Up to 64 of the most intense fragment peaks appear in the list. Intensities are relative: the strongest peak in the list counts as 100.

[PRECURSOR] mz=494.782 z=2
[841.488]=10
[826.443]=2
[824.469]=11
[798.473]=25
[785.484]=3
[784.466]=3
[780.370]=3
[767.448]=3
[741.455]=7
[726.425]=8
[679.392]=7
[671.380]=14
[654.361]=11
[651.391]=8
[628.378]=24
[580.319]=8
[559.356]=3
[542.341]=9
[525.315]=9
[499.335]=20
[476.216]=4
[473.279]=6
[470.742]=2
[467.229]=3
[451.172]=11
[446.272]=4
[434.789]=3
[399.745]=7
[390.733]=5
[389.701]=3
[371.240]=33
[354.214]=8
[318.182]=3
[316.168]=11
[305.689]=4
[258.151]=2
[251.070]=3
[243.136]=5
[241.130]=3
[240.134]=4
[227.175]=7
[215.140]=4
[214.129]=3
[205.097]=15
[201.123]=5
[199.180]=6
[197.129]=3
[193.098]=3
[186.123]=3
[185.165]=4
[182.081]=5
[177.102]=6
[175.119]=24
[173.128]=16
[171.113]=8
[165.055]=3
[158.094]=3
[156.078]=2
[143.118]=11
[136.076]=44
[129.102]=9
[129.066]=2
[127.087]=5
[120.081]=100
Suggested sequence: FGIEK[+43.0058]PVR
Match probability: 0.90
Lower-ranked matches: none found
Calculated mass: 987.5502 Da
Bonds covered: 6 of 7
Protein match: Hepatocyte growth factor-regulated tyrosine kinase substrate (PTSG_12077, F2U6I0)
Location: 200-207
Species: Salpingoeca rosetta
Precursor neutral mass: 987.549 Da
Stretches of unproven order: P6-V7
Identified fragments: 120.081 [Imm-F]; 143.118 [int. GI-28]; 158.094 [y1-17]; 171.113 [int. GI]; 175.119 [y1]; 177.102 [a2]; 197.129 [int. PV]; 205.097 [b2]; 215.140 [int. IE-28]; 243.136 [int. IE]; 318.182 [b3]; 354.214 [y3-17]; 371.240 [y3]; 525.315 [y4-17]; 542.341 [y4]; 654.361 [y5-17]; 671.380 [y5]; 767.448 [y6-17]; 784.466 [y6]; 824.469 [y7-17]; 841.488 [y7]

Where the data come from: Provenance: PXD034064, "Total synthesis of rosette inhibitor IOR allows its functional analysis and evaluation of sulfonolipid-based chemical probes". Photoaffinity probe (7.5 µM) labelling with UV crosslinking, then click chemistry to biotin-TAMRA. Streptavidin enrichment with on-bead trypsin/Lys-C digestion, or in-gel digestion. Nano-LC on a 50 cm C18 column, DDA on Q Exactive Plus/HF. The proteins were cleaved with trypsin.